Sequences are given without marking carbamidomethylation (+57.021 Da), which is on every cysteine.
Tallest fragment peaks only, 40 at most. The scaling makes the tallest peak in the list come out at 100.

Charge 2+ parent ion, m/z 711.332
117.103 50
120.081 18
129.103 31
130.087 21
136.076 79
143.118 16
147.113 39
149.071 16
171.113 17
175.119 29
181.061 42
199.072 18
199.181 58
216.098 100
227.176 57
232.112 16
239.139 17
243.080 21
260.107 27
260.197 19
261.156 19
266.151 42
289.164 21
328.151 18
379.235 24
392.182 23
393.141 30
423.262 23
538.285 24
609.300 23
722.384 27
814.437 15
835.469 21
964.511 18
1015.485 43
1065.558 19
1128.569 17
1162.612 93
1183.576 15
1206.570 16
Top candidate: SQYNDYLDYIK 99%
Molecular formula: C65H92N14O22 | Intensity explained: 36% | Measured neutral mass: 1420.649 Da | Order not fixed by the main ion series: S1-Q2, Y3-D5, Y6-L7
Peak annotations:
117.103 50 ?
120.081 18 ?
129.103 31 y1-H2O
130.087 21 y1-NH3
136.076 79 imm Y
143.118 16 ?
147.113 39 y1
149.071 16 ?
171.113 17 ?
175.119 29 ?
181.061 42 ?
199.072 18 b2-NH3
199.181 58 ?
216.098 100 b2
227.176 57 ?
232.112 16 ?
239.139 17 ?
243.080 21 ?
260.107 27 ?
260.197 19 y2
261.156 19 ?
266.151 42 ?
289.164 21 ?
328.151 18 ?
379.235 24 ?
392.182 23 internal DYL
393.141 30 internal YND
423.262 23 y3
538.285 24 y4
609.300 23 ?
722.384 27 ?
814.437 15 y6
835.469 21 ?
964.511 18 ?
1015.485 43 ?
1065.558 19 ?
1128.569 17 ?
1162.612 93 ?
1183.576 15 ?
1206.570 16 y9

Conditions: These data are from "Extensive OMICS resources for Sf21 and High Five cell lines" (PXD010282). The study's record names Spodoptera frugiperda and Trichoplusia ni. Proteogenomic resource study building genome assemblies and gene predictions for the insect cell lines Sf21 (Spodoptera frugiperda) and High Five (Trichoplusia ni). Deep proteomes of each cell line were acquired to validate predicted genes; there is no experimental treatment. Sample details: strain: Sf21; material: cells; extract: tryptic peptides, high pH reversed-phase prefractionated; method: MaxQuant Andromeda peak list, HCD FTMS. Digestion enzyme: trypsin. Fragment peaks have been charge-reduced to 1+ wherever their charge could be determined.